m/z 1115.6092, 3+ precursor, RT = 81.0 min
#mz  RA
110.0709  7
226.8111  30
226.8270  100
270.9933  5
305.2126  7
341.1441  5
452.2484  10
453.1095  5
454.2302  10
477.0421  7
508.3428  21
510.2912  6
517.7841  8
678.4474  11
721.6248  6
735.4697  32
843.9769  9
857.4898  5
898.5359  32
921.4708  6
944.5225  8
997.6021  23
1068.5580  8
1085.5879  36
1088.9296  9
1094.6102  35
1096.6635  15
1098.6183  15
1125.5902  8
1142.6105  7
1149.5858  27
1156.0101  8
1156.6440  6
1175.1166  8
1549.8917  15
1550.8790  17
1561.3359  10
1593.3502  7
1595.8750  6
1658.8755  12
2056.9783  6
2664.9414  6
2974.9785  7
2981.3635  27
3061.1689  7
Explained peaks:
110.0709	imm(H)
305.2126	cleaved tag
341.1441	PEN internal
452.2484	b1+
454.2302	PENL internal
508.3428	y2+
510.2912	PVIAE internal
678.4474	y4+
735.4697	y5+
843.9769	y13++
898.5359	y6+
921.4708	b5+
997.6021	y7+
1068.5580	b16++
1085.5879	b7-CH4SO+
1096.6635	y8+
1098.6183	y18++
1149.5858	b7+
1549.8917	y12+
1658.8755	b12+
Best match: (tmtpro)-M(ox)IQNNLDPVIAEHPENLVVYGGIGK(tmtpro)
Assignment confidence: 99%
Molecular formula: C137[13C]14H244N34[15N]4O44S | Calculated monoisotopic mass: 3343.8095 Da | Share of listed intensity explained: 47% | Bond coverage: 12 of 24 | Taxon: Bdellovibrio bacteriovorus | Measured neutral mass: 3343.806 Da | Order not fixed by the main ion series: I2-N5, L6-D7, P8-E12, P14-N16, G22-I23, G24-K25

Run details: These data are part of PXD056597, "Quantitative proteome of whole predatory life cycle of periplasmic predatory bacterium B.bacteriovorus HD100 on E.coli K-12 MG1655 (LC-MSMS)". Sample source (organism): Bdellovibrio bacteriovorus HD100. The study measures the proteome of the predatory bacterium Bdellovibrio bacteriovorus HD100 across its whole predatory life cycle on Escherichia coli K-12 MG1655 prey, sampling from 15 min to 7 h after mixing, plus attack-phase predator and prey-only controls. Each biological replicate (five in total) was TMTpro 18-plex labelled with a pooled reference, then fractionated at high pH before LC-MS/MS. The sample: strain: HD100 and K-12 MG1655; material: cell pellet; genotype: wild type; medium: Ca/HEPES buffer. Enzymatic digestion was performed using trypsin. Instrument = Orbitrap Fusion Lumos.